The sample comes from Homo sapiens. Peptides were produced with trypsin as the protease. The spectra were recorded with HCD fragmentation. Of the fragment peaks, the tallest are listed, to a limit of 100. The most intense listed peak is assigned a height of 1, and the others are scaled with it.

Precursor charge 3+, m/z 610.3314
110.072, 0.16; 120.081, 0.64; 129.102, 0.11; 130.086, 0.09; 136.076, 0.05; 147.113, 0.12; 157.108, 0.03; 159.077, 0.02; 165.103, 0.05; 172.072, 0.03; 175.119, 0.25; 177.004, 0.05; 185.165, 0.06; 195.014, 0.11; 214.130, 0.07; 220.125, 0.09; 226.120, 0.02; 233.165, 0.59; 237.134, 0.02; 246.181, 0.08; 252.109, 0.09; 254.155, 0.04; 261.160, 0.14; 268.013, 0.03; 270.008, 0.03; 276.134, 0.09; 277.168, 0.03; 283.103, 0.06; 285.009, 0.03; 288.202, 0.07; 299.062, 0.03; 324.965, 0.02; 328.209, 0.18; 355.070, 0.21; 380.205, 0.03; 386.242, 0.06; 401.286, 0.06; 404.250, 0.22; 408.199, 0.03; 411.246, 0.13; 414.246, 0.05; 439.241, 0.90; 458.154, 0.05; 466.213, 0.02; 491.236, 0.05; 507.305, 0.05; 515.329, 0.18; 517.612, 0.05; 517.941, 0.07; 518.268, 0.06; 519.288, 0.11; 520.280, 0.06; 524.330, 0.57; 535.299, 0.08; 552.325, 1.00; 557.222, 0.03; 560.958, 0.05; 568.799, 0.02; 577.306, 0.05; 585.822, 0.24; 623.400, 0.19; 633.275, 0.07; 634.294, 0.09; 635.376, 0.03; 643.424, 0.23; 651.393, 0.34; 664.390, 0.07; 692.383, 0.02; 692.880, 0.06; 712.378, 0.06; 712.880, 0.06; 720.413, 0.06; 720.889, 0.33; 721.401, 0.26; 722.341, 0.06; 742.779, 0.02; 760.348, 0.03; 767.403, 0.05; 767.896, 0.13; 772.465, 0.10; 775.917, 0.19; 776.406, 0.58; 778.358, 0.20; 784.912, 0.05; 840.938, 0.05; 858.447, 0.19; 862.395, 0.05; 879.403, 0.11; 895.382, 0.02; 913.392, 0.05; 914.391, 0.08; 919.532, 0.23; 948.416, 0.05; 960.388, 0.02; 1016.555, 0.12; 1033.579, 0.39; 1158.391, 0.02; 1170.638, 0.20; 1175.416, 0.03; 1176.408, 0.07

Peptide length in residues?
It contains 15 residues.

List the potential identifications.
#1 IFQGNVHNFEKNLLR [99%]

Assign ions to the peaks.
immonium H 110.07 | immonium F 120.08 | y1-18 157.11 | y1 175.12 | a2 233.17 | b2 261.16 | y2 288.20 | y3 401.29 | internal-GNVH 408.20 | y4 515.33 | y9-17^2 577.31 | y9^2 585.82 | y5 643.42 | y11^2 692.38 | y12-17^2 712.38 | y12-17^2 isotope 712.88 | y12^2 720.89 | y6 772.47 | y13-18^2 775.92 | y13-17^2 776.41 | y13^2 784.91 | y14^2 858.45 | y7 919.53 | y8-17 1016.56 | y8 1033.58 | y9 1170.64